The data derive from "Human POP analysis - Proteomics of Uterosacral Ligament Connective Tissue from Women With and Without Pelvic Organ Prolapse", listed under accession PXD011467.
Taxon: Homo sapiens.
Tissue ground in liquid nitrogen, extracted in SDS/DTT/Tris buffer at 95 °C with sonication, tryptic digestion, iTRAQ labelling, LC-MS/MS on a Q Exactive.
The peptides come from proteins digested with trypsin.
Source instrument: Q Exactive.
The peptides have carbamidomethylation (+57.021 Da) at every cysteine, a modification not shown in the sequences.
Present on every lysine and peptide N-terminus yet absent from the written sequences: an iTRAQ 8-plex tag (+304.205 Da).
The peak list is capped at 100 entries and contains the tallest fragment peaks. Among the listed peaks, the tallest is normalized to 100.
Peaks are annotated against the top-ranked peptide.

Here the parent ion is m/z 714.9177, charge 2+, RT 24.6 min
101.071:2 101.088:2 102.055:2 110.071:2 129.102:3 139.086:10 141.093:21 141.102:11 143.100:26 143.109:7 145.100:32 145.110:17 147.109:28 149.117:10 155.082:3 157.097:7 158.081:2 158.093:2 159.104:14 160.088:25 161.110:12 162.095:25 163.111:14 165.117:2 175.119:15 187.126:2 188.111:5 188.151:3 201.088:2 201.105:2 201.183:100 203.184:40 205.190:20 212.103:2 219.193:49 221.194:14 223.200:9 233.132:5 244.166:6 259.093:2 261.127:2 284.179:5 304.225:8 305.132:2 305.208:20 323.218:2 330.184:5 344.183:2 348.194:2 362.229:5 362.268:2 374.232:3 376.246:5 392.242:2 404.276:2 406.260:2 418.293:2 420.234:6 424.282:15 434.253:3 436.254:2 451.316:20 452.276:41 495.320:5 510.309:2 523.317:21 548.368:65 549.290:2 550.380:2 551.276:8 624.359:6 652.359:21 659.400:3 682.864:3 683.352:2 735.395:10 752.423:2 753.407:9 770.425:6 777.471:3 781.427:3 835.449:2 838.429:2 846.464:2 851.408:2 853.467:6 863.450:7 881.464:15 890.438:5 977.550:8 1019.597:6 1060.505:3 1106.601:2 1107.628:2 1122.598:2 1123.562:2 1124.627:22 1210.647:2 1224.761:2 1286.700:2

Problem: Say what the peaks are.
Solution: 101.071 (Imm-Q); 102.055 (Imm-E); 424.282 (a1); 451.316 (y1); 452.276 (b1); 495.320 (a2); 523.317 (b2); 548.368 (y2); 624.359 (a3); 652.359 (b3); 659.400 (y3-NH3); 735.395 (b4-H2O); 753.407 (b4); 777.471 (y4); 853.467 (a5); 863.450 (b5-H2O); 881.464 (b5); 977.550 (y6)

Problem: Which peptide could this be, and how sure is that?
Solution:
1. FAETQPK, probability 98%

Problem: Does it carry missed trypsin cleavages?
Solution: There are none.

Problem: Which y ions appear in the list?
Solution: y1, y2, y4 and y6.

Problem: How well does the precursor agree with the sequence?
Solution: Expected m/z 714.9190; deviation -1.8 ppm.

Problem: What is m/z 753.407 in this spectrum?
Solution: The identity of the m/z 753.407 peak is b4: the first 4 residues (FAET), charge 1+.